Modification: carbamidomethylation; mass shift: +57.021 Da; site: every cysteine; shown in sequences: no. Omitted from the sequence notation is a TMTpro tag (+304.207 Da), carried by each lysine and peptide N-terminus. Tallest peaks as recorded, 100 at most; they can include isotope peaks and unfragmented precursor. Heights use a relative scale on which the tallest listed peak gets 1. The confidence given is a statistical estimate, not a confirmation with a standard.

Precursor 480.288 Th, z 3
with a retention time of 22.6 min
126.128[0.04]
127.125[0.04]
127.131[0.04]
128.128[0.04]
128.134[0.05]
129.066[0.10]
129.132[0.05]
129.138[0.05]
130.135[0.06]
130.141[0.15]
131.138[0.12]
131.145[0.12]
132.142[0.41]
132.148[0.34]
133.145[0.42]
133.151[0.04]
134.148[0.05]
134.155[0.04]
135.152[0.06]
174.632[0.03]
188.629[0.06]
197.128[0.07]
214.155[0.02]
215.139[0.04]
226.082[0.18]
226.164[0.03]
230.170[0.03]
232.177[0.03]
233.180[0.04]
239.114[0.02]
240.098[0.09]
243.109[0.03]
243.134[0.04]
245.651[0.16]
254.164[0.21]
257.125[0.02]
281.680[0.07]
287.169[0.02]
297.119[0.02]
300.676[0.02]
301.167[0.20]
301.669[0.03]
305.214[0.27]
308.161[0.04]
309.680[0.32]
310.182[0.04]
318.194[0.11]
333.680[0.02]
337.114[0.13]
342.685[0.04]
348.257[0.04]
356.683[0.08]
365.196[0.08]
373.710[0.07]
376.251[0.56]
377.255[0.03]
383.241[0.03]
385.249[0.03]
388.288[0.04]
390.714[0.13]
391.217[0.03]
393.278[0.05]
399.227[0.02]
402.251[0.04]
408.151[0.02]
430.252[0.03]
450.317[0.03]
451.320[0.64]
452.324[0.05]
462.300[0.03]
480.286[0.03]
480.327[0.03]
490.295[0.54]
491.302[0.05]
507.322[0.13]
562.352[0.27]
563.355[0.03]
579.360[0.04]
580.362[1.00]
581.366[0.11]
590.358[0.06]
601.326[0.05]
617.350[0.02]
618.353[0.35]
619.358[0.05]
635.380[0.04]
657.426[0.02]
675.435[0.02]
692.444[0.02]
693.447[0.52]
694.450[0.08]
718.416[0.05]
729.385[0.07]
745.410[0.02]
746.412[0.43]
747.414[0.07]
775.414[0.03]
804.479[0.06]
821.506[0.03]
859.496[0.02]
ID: ANQQLEK - 95%
Calculated monoisotopic mass: 1437.8437 Da
Explained intensity: 72%
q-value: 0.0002
Measured neutral mass: 1437.842 Da
Order taken from the database: none
Peaks accounted for:
- 451.320: y1
- 226.164: y1++
- 580.362: y2
- 693.447: y3
- 821.506: y4
- 376.251: b1
- 490.295: b2
- 618.353: b3
- 746.412: b4
- 859.496: b5
- 562.352: y2-H2O
- 281.680: y2-H2O++
- 675.435: y3-H2O
- 804.479: y4-NH3
- 402.251: y4-H2O++
- 601.326: b3-NH3
- 729.385: b4-NH3
- 348.257: a1
- 462.300: a2
- 590.358: a3
- 718.416: a4
- 480.286: precursor+++
- 215.139: LE-CO internal
- 243.109: NQ internal
- 243.134: LE internal
- 257.125: QQ internal
- 305.214: tag ion
- 126.128: reporter ion
- 127.125: reporter ion
- 127.131: reporter ion
- 128.128: reporter ion
- 128.134: reporter ion
- 129.132: reporter ion
- 129.138: reporter ion
- 130.135: reporter ion
- 130.141: reporter ion
- 131.138: reporter ion
- 131.145: reporter ion
- 132.142: reporter ion
- 132.148: reporter ion
- 133.145: reporter ion
- 133.151: reporter ion
- 134.148: reporter ion
- 134.155: reporter ion
- 135.152: reporter ion
- 377.255: b1 iso1
- 452.324: y1 iso1
- 491.302: b2 iso1
- 563.355: y2-H2O iso1
- 581.366: y2 iso1
- 619.358: b3 iso1
- 694.450: y3 iso1
- 747.414: b4 iso1

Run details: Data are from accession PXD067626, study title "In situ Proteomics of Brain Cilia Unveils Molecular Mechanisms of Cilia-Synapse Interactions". Taxonomy: Mus musculus. Sample details: extract: streptavidin-enriched biotinylated proteins; fraction: fraction 5. The sample was digested using trypsin. Which fragmentation method? HCD.